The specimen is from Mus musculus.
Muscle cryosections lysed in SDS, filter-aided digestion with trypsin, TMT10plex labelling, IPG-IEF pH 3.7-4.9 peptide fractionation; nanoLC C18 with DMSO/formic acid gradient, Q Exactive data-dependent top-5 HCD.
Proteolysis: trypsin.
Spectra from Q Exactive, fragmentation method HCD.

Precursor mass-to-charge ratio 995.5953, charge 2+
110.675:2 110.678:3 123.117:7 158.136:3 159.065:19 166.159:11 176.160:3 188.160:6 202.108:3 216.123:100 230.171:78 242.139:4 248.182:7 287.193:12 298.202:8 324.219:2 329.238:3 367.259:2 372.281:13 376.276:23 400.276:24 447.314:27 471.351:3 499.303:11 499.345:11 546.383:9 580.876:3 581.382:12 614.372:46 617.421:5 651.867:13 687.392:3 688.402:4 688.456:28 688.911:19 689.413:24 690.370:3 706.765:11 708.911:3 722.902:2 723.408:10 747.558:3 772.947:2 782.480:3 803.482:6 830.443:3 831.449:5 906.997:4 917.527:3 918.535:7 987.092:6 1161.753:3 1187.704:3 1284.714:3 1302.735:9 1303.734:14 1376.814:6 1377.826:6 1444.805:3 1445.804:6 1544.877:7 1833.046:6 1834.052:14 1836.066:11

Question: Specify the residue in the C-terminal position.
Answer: The residue is lysine (K).

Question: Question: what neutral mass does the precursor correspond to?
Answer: With 1.00728 as the proton mass, (m/z − 1.00728) × 2 = 1989.176 Da.

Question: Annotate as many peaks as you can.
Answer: y1+ = 376.276; y2+ = 447.314; y3+ = 546.383; y4+ = 617.421; y5+ = 688.456; y6+ = 803.482; y7++ = 580.876; y9+ = 1376.814; y9++ = 688.911; b1+ = 287.193; b2+ = 400.276; b3+ = 499.345; b4+ = 614.372; b6+ = 830.443; b7+ = 1187.704; b8+ = 1302.735; b8++ = 651.867; b9++ = 687.392; b10+ = 1444.805; b10++ = 722.902; b8-H2O+ = 1284.714; a2+ = 372.281; a3+ = 471.351; precursor-NH3++ = 987.092; tag ion = 230.171; y9++ isotope = 689.413; b8+ isotope = 1303.734; y9+ isotope = 1377.826

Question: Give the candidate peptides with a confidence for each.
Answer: (tmt)-GLVDSEK(tmt)DAAVAK(tmt) (prob. 0.99)

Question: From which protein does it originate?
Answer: Calsequestrin-1 (Casq1, O09165), residues 107 to 119.